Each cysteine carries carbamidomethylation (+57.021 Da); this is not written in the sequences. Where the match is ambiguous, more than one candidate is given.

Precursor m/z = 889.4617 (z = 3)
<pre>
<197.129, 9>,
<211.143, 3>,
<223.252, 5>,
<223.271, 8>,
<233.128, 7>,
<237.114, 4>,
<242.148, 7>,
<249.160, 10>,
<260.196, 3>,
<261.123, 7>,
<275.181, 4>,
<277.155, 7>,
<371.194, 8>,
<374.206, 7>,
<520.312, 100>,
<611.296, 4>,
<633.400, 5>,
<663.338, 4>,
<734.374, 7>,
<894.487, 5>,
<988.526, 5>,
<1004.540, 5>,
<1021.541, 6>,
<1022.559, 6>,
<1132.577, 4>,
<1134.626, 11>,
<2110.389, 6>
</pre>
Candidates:
  IYLDSAASTPVADEVIQEMIPYLK - fairly confident
Chemical formula: C121H192N26O39S | Precursor mass error: +2.7 ppm | Explained intensity: 79% | From protein: cysteine desulfurase (iscS, A0A060HK03) | Position in protein: 6-29 | Order not shown by the fragments: I1-Y2, L3-A6, S8-V15, Q17-M19, P21-Y22, L23-K24
Explained peaks: 197.129 internal PV, 211.143 internal IP, 233.128 internal PY-CO, 242.148 internal IQ, 249.160 a2, 260.196 y2, 261.123 internal PY, 277.155 b2, 371.194 internal IQE, 374.206 y6-NH3++, 520.312 y4, 633.400 y5, 663.338 b6, 734.374 b7, 1021.541 y8, 1134.626 y9

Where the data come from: Sample species: Nitrososphaera viennensis EN76. Conditions of this sample: strain: EN76; material: cells; treatment: copper limitation (TETA chelator); time: 13 days; extract: TRIzol protein extract. Digestion protease: trypsin. Recorded on Q Exactive Plus. Where isotope peaks gave a fragment's charge, it was converted to its singly charged m/z.